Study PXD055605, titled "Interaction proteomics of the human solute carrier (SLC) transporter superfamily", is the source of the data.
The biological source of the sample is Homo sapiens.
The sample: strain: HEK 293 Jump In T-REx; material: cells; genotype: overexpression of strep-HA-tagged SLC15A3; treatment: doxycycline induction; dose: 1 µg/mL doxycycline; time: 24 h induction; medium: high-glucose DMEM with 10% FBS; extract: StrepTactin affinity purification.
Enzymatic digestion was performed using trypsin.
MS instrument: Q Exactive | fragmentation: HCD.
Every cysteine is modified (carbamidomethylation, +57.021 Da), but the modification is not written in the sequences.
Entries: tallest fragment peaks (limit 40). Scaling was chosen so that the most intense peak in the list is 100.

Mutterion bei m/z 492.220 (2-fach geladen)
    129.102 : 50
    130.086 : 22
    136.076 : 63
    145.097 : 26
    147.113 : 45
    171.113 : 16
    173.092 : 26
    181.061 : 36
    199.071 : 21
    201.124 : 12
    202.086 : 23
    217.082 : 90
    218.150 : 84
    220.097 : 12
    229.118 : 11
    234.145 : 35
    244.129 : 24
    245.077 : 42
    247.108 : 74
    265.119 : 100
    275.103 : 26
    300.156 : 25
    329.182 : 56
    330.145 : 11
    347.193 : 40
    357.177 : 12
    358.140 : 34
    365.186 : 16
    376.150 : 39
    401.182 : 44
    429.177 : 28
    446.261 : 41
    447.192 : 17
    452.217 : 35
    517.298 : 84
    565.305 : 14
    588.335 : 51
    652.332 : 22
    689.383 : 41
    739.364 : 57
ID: DESSLSMSK
How sure: almost certain
Monoisotopic mass: 982.4277 Da
Intensity explained: 28%
Cleavages seen: 7 of 8
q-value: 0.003
From protein: Oxysterol-binding protein-related protein 8 (OSBPL8, Q9BZF1)
Protein's organism: Homo sapiens
Measured neutral mass: 982.425 Da
Peak annotations:
y1-H2O: 129.102
y1-NH3: 130.086
y1: 147.113
a2: 217.082
y2: 234.145
b2: 245.077
y3: 365.186
y4: 452.217
y5: 565.305
y6: 652.332
y7: 739.364